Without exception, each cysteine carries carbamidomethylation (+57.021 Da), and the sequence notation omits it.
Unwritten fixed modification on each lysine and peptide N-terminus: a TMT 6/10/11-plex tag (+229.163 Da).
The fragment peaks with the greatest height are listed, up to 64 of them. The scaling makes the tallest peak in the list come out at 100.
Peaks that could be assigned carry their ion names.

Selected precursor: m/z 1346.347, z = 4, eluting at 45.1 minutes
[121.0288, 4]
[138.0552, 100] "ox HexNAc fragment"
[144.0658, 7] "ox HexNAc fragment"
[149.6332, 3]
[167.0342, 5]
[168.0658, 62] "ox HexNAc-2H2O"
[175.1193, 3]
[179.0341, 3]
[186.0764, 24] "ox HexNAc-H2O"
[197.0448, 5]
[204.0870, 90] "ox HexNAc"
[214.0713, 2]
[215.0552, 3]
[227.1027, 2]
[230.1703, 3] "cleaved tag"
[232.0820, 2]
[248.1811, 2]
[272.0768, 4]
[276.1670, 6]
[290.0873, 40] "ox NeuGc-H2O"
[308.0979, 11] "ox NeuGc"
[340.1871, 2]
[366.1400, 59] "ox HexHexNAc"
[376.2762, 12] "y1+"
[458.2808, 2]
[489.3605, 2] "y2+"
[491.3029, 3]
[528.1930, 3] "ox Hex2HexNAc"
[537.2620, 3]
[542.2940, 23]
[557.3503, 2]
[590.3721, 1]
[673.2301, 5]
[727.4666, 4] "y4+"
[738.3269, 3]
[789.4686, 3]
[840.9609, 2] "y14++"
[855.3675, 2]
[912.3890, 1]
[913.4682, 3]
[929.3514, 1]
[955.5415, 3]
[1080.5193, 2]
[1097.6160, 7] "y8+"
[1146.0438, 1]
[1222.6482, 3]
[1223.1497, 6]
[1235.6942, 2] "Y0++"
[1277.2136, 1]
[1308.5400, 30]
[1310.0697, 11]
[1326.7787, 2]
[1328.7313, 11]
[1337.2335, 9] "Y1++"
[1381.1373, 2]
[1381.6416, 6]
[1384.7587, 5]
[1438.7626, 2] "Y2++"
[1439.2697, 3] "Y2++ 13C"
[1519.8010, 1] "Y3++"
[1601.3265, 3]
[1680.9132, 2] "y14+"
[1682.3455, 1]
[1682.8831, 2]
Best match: VNLSFPSAQSLPASDTHLK plus an N-glycan near 2910 Da; its composition is open, taking the precursor as the M+2 isotope peak (90%)

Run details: The sample was sourced from Mus musculus. The sample: strain: NOD; fraction: HiRIEF fraction 01. Digestion of the proteins employed trypsin. The measurements used Q Exactive HF as the mass spectrometer and HCD for fragmentation.